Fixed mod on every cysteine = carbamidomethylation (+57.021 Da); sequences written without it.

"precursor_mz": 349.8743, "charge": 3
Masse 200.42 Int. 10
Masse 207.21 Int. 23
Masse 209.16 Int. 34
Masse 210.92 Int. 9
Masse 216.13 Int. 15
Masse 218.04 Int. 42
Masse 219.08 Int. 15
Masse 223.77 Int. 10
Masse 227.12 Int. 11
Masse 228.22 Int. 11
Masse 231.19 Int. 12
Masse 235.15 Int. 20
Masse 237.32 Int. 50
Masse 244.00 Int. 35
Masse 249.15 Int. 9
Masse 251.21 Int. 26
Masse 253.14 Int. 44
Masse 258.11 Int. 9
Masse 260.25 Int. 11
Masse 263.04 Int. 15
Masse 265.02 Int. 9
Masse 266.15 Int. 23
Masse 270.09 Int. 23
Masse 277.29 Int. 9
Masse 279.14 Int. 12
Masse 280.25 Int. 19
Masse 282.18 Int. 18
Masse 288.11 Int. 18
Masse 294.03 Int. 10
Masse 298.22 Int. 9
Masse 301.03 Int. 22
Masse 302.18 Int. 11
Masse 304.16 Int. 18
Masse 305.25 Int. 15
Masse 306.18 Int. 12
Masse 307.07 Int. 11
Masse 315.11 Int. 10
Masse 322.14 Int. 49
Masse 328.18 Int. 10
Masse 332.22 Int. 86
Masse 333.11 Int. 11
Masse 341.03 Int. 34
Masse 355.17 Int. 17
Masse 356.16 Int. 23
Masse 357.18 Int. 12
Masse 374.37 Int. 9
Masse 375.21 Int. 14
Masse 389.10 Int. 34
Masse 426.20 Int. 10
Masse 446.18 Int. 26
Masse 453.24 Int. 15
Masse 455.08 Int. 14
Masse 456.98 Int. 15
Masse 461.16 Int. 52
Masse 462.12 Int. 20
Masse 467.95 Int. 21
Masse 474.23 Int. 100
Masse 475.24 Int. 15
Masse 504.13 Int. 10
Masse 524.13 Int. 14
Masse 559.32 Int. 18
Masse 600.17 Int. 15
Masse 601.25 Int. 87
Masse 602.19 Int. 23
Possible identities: {"IRFGLGWAK": 0.90}
Precursor mass error: -1.4 ppm; Share of listed intensity explained: 25%; Cleavages seen: 6 of 8; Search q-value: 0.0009; Source protein: Glutathione-independent formaldehyde dehydrogenase (yycR, Q45604); Location: 333-341; Organism: Bacillus subtilis; Neutral mass: 1046.601 Da; Order taken from the database: G6-W7, A8-K9
Peak assignments: {"209.16": "b_3^2+", "218.04": "y_2", "231.19": "y_4^2+", "270.09": "b_2", "389.10": "a_3", "461.16": "y_4", "462.12": "y_4 isotope", "467.95": "y_8^2+", "474.23": "b_4", "475.24": "b_4 isotope"}

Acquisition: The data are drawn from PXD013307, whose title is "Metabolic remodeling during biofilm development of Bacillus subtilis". Organism of origin: Bacillus subtilis subsp. subtilis NCIB 3610 = ATCC 6051 = DSM 10. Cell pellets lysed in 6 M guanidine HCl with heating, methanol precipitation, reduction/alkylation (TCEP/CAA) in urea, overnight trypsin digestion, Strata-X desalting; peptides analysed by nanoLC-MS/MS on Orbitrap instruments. Conditions of this sample: strain: NCIB 3610; material: pellicle biofilm cells; time: 28 h. Cleavage enzyme: trypsin. Fragmented using HCD. Low-resolution MS/MS; allow 0.5 m/z on fragment masses.